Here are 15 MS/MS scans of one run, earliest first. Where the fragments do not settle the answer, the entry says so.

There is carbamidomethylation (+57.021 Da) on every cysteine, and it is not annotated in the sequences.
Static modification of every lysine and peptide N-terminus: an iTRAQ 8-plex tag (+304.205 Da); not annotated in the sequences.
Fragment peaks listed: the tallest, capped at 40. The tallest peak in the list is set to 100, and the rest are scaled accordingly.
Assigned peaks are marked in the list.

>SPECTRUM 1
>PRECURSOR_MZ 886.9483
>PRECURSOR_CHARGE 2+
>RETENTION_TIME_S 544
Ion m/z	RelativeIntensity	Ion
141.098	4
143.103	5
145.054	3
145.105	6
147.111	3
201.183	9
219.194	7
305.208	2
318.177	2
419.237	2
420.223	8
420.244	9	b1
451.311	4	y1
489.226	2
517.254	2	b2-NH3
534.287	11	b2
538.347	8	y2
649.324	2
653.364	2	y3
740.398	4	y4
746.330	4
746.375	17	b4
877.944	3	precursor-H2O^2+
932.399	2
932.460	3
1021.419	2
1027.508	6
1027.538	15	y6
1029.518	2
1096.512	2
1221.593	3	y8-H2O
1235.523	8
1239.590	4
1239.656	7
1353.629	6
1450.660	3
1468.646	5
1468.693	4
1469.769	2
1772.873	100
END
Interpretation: DNPN[+0.9840]WTSDSK
Chance of being right: 0.70
Alternatives: DNPNWTSDSK selected as M+1, 0.20

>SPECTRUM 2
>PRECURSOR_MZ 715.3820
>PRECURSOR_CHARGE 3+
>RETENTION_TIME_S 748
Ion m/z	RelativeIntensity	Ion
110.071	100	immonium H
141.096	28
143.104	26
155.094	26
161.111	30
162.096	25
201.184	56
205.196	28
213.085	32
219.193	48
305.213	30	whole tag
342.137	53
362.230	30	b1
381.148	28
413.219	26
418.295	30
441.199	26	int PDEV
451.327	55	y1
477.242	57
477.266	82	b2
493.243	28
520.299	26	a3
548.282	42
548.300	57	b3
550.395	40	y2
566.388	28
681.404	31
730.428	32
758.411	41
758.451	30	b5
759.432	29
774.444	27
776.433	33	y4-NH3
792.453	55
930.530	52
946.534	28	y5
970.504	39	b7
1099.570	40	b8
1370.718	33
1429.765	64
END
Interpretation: GDAPLPDEVH[+15.9949]QDVK
Chance of being right: 0.35

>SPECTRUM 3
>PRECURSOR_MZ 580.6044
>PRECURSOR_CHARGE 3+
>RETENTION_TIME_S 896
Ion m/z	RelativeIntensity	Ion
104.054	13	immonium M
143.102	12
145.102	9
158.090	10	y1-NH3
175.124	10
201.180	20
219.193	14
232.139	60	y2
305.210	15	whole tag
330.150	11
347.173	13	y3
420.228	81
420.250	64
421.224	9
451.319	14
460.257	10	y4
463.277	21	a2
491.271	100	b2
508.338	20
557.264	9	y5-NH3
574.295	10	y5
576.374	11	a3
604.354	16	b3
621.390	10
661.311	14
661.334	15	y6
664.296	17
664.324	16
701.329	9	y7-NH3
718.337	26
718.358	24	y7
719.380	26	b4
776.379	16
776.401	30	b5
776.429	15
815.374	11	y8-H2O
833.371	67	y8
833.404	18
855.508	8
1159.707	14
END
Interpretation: DAIDGMN[+0.9840]GSNLDGR
Chance of being right: 0.40

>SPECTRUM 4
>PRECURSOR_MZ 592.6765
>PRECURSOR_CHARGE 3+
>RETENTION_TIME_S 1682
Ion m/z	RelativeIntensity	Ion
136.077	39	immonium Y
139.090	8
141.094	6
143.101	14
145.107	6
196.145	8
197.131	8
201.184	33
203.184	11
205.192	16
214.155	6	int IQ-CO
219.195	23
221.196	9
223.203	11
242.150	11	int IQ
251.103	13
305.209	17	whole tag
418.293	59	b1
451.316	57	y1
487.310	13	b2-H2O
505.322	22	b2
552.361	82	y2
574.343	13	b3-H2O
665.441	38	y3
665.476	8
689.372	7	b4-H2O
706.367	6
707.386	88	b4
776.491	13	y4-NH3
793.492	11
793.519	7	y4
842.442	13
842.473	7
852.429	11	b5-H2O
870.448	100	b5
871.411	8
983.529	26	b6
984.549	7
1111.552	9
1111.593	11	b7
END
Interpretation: LSSN[+0.9840]YIQLTK
Chance of being right: 0.99

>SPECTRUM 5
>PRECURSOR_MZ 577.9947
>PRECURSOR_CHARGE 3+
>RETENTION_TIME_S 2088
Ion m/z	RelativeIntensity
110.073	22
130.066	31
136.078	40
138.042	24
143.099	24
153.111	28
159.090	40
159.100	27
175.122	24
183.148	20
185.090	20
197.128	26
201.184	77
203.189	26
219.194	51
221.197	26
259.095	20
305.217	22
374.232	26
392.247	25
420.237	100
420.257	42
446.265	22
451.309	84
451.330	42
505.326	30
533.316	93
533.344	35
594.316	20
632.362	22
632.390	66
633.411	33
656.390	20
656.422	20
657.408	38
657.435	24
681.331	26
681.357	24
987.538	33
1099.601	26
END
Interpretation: unassigned

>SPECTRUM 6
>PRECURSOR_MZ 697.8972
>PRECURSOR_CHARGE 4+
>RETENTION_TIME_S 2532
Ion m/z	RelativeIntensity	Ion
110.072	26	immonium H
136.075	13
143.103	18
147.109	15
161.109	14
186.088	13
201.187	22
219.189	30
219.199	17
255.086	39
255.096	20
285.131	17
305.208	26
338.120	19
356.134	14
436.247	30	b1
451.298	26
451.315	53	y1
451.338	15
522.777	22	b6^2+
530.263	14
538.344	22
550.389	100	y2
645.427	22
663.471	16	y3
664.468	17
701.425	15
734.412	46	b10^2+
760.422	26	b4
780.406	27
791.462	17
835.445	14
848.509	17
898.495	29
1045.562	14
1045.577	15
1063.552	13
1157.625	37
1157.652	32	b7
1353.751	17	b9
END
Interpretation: MPNIHFLPVNISNTGGQIVK selected as M+1
Chance of being right: 0.55
Alternatives: MPNIHFLPVNISN[+0.9840]TGGQIVK, 0.25; MPNIHFLPVNISNTGGQ[+0.9840]IVK, 0.05

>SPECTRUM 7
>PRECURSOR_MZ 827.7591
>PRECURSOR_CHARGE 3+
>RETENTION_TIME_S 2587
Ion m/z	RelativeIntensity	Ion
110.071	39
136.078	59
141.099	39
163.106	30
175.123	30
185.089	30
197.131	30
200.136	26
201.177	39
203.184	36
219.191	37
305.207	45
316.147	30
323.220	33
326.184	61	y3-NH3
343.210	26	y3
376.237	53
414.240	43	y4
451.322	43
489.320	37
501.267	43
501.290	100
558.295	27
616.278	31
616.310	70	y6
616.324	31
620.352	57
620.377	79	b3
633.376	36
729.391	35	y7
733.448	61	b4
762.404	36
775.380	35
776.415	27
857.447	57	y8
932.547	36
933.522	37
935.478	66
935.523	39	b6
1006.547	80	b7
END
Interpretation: AIMISDAMETGTVQIN[+0.9840]SAPAR
Chance of being right: 0.75

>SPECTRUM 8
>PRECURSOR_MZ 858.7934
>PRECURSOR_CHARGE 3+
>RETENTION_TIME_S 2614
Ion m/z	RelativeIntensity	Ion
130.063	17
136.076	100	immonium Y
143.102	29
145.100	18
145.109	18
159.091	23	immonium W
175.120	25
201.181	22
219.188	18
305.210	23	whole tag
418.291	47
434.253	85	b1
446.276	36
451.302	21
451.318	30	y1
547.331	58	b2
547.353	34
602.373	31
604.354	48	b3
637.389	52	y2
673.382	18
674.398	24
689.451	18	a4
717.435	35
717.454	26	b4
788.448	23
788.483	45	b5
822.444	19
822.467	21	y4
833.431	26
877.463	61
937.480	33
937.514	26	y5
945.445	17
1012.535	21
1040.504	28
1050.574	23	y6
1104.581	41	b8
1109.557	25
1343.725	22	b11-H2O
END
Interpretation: EIGLASNN[+0.9840]IGSYIN[+0.9840]GQWK
Chance of being right: 0.65
Alternatives: EIGLASN[+0.9840]NIGSYIN[+0.9840]GQWK, 0.30

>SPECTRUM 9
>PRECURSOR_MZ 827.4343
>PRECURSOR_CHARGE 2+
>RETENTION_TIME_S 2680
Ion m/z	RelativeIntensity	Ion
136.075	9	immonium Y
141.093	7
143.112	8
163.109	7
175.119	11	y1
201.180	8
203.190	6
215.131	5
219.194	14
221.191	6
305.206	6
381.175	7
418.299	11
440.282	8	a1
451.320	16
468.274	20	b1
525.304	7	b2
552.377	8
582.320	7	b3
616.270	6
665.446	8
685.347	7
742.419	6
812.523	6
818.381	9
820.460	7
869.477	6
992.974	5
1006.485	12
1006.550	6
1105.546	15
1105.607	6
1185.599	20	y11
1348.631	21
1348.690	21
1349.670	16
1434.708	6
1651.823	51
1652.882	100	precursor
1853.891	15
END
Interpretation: YGGMYALALAYR selected as M+1
Chance of being right: 0.55

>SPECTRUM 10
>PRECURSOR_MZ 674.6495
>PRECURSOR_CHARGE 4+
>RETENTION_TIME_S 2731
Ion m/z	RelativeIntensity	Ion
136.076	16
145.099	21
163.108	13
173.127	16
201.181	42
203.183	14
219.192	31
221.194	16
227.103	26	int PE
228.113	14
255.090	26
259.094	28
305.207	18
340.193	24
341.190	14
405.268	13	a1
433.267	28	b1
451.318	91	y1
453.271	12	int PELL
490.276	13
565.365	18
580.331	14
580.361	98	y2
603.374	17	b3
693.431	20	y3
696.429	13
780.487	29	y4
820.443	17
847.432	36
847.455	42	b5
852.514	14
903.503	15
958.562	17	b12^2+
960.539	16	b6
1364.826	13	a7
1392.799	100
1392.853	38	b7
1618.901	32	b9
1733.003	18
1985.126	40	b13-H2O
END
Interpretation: QGLEN[+0.9840]LKPELLASIEK
Chance of being right: 0.95

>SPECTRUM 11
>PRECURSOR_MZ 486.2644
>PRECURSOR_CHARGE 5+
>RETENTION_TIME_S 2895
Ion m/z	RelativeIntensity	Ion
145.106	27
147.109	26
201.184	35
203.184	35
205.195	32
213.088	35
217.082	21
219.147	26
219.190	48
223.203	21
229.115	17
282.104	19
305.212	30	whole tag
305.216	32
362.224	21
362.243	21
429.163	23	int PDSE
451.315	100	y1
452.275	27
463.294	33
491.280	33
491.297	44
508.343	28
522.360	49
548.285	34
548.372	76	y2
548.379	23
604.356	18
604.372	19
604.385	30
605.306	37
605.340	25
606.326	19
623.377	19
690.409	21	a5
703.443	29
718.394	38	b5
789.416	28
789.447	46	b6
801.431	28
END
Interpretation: GADGIAFFIAAPDSEIPK
Chance of being right: 0.60

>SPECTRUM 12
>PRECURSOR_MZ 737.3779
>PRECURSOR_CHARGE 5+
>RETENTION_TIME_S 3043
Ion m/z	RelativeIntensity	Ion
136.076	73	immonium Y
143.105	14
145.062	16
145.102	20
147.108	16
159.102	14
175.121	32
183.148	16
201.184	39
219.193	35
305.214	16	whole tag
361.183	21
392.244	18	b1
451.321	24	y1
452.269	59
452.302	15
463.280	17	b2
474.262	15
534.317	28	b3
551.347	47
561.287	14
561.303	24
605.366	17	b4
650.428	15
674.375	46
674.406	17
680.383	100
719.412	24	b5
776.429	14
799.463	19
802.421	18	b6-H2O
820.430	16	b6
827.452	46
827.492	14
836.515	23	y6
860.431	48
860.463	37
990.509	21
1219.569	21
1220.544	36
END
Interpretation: SAAANTVTDAAEAVGHAGYEVGADASGVVSGAAK
Chance of being right: 0.60

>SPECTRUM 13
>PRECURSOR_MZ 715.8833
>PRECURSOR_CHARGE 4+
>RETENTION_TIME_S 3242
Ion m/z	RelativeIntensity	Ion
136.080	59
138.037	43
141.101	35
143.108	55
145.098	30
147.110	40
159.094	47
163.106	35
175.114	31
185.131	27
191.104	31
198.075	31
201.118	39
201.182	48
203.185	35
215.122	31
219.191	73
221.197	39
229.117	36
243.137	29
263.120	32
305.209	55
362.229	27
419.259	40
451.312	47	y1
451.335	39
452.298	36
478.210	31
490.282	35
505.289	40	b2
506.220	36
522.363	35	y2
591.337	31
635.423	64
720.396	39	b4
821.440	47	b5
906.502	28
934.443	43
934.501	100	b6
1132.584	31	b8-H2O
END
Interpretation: EASQTLESILVSGDQDFVIAK selected as M+2
Chance of being right: 0.55
Alternatives: EASQTLESILVSGDQ[+0.9840]DFVIAK selected as M+1, 0.20

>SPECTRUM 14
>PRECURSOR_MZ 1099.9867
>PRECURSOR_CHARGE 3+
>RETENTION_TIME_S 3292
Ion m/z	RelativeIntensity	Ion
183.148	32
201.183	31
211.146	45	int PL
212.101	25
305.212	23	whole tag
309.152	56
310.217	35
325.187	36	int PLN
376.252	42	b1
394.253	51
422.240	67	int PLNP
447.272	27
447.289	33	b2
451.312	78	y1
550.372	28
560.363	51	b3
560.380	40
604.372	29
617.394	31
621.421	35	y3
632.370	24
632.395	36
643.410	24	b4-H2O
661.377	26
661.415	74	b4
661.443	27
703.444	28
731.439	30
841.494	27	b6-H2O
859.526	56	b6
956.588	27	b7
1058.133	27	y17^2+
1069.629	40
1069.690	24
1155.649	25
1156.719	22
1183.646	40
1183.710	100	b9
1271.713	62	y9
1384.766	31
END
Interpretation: AALTPTPLNPPNLPLVLN[+0.9840]SITSFAVK
Chance of being right: 0.75
Alternatives: AALTPTPLNPPNLPLVLNSITSFAVK selected as M+1, 0.10

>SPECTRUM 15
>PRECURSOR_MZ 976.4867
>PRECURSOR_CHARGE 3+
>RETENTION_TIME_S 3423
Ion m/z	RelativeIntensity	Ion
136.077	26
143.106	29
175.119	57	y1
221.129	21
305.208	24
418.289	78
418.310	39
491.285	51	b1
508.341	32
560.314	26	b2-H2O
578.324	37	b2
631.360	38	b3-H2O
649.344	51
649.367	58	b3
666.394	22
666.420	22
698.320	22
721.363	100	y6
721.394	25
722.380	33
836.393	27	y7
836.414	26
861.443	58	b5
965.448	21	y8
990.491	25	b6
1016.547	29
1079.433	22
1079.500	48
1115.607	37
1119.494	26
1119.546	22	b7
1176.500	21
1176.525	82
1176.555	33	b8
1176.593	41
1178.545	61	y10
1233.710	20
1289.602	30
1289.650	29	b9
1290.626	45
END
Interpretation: WSAPDEEGLVTFLVNEN[+0.9840]GFNIDR
Chance of being right: 0.90

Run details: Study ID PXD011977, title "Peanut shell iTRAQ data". Derived from Arachis hypogaea. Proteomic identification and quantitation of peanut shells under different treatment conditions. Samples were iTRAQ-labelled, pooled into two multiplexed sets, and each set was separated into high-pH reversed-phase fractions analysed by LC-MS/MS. Recorded for this sample: run type: fraction series; material: shell; extract: high-pH reversed-phase peptide fraction; itraq channels: mixed treatment conditions. Proteolytic enzyme: trypsin. The mass spectrometer was TripleTOF 5600.